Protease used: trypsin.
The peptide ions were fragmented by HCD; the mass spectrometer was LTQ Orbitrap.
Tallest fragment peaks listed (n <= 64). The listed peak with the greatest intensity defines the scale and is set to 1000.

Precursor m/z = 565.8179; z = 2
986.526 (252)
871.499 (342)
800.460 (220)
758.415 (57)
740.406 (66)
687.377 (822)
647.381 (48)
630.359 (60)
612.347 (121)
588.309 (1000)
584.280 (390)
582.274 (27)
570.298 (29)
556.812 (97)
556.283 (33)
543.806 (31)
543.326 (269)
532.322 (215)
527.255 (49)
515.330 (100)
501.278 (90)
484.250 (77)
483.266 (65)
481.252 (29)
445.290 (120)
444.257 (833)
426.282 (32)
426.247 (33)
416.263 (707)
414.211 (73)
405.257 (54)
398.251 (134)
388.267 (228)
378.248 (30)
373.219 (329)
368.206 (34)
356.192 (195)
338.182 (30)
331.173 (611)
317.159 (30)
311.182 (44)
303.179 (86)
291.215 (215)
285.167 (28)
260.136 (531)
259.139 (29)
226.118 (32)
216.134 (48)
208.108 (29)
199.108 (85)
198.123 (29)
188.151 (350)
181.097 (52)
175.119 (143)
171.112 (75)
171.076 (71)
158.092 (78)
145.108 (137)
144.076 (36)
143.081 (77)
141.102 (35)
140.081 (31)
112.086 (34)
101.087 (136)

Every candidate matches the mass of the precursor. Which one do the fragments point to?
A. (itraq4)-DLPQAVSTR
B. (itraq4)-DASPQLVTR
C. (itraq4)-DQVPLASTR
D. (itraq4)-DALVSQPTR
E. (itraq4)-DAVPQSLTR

D, which is (itraq4)-DALVSQPTR. Ion types: b and y; matched: 5 for A, 5 for B, 3 for C, 13 for D and 5 for E.

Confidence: confident, 99%
Assigned peaks: 112.086 (immonium R-NH3), 145.108 (tag ion), 158.092 (y1-NH3), 171.112 (int. PT-CO), 175.119 (y1), 181.097 (int. PT-H2O), 198.123 (int. QP-CO), 199.108 (int. PT), 226.118 (int. QP), 259.139 (y2-NH3), 260.136 (b1), 303.179 (a2), 331.173 (b2), 356.192 (y3-NH3), 373.219 (y3), 416.263 (a3), 426.247 (b3-H2O), 444.257 (b3), 483.266 (y4-H2O), 484.250 (y4-NH3), 501.278 (y4), 515.330 (a4), 543.326 (b4), 556.812 (p-H2O(2+)), 570.298 (y5-H2O), 588.309 (y5), 612.347 (b5-H2O), 630.359 (b5), 687.377 (y6), 740.406 (b6-H2O), 758.415 (b6), 800.460 (y7), 871.499 (y8)